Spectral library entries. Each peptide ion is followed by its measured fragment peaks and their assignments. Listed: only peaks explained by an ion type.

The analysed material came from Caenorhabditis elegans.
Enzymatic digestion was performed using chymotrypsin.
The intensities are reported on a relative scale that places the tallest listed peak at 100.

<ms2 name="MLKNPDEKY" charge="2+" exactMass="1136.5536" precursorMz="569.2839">
<mz>217.137 651.300 487.270 342.130 182.081 893.438 470.226 310.176 136.076 765.343 439.218 455.225 699.349 456.173 1006.524 447.223 554.246 633.290 828.392 356.229 748.313 269.113</mz>
<h>100 55 37 37 34 32 31 27 24 21 16 13 11 10 10 9 9 8 7 7 6 5</h>
<ion>"a2" "y5" "b4" "int. PDE" "y1" "y7" "int. PDEK" "y2" "Imm-Y" "y6" "y3" "int. KNPD" "b6" "int. NPDE" "y8" "y7^2+" "y4" "y5-H2O" "b7" "int. LKN" "y6-NH3" "y4-NH3^2+"</ion>
</ms2>
Match probability: 0.99

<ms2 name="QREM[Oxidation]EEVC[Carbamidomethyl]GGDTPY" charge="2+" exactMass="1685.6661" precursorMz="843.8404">
<mz>279.134 1243.504 1307.501 819.333 918.401 1344.552 755.335 390.109 1408.550 890.406 802.306 1289.492 854.400 1390.540 1128.476 380.183 1078.431 1014.432 1380.556 217.082 275.081 1071.456 1192.476 690.289 1135.458 218.059 901.375 182.081 268.141 900.392 230.077 386.216 274.104 285.167 331.125 199.108 801.323 1050.436 791.340 414.210 645.248 477.198 171.113 544.223 561.247 497.247 591.240 1061.399 626.292 662.294 1164.482 673.261 397.184 181.097</mz>
<h>100 53 25 16 15 11 11 10 8 7 5 5 5 5 5 5 5 4 4 4 4 4 4 4 3 3 3 3 3 3 2 2 2 2 2 2 2 2 2 2 2 2 2 2 2 2 2 1 1 1 1 1 1 1</h>
<ion>"y2" "b11-CH4SO" "b11" "b6" "b7" "b12-CH4SO" "b6-CH4SO" "int. C[Carbamidomethyl]GGD" "b12" "a7" "b6-NH3" "b11-H2O" "b7-CH4SO" "b12-H2O" "b10-CH4SO" "y3" "b8" "b8-CH4SO" "a12" "int. DT" "int. C[Carbamidomethyl]GG" "b9-CH4SO" "b10" "b5" "b9" "int. C[Carbamidomethyl]G" "b7-NH3" "y1" "b2-NH3" "b7-H2O" "int. GGD" "a3" "int. GDT" "b2" "int. GGDT" "int. TP" "b6-H2O" "a8" "a6" "b3" "b11-H2O^2+" "y4-H2O" "int. TP-CO" "b4-NH3" "b4" "b4-CH4SO" "y6-H2O" "b8-NH3" "b5-CH4SO" "a5" "a10" "b5-NH3" "b3-NH3" "int. TP-H2O"</ion>
</ms2>
Match probability: 0.99

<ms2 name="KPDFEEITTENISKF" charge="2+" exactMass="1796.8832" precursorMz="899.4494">
<mz>216.135 859.421 1304.604 294.182 618.243 746.338 381.214 960.470 1190.559 213.087 489.199 731.326 360.156 323.172 1043.507 939.480 198.124 1061.517 1172.550 831.426 617.295 341.183 1417.686 345.141 942.458 446.190 521.190 277.155 608.342 185.092 406.162 1286.592 244.093 231.098 838.432 728.328 1052.563 277.119 488.252 1504.721 1669.796 208.145 841.411 200.140 228.135 1181.607 203.103 259.093 494.299 737.385 263.103 392.147 718.342 226.083 599.284 1572.745 363.203 235.108 458.226 1389.694 932.472 1457.715 1486.711 1276.610 315.168 1310.650 357.178</mz>
<h>100 64 59 54 52 48 44 38 35 34 30 27 26 23 21 19 19 19 18 18 18 17 17 16 16 15 14 14 13 13 12 12 10 10 10 9 9 9 9 9 8 8 8 8 7 7 7 7 7 7 7 6 6 6 6 6 5 5 5 5 5 5 5 5 5 5 4</h>
<ion>"int. SK" "b7" "b11" "y2" "int. PDFEE" "b6" "y3" "b8" "b10" "int. PD" "int. PDFE" "int. PDFEEI" "int. PDF" "b3-H2O" "b9-H2O" "y8" "int. SK-H2O" "b9" "b10-H2O" "a7" "b5" "b3" "b12" "int. TEN" "b8-H2O" "int. TTEN" "int. DFEE" "y2-NH3" "y5" "int. PD-CO" "int. FEE" "b11-H2O" "int. EN" "int. TE" "y7" "b6-H2O" "y9" "int. FE" "b4" "b13" "y14" "b2-H2O" "b7-H2O" "int. NI-CO" "int. NI" "y10" "int. TT" "int. EE" "y4" "y6" "int. DF" "int. DFE" "a6" "int. EN-H2O" "b5-H2O" "y13" "y3-H2O" "int. DF-CO" "int. TENI" "a12" "a8" "y12" "b13-H2O" "a11" "int. NIS" "y11" "int. ENI"</ion>
</ms2>
Match probability: 0.99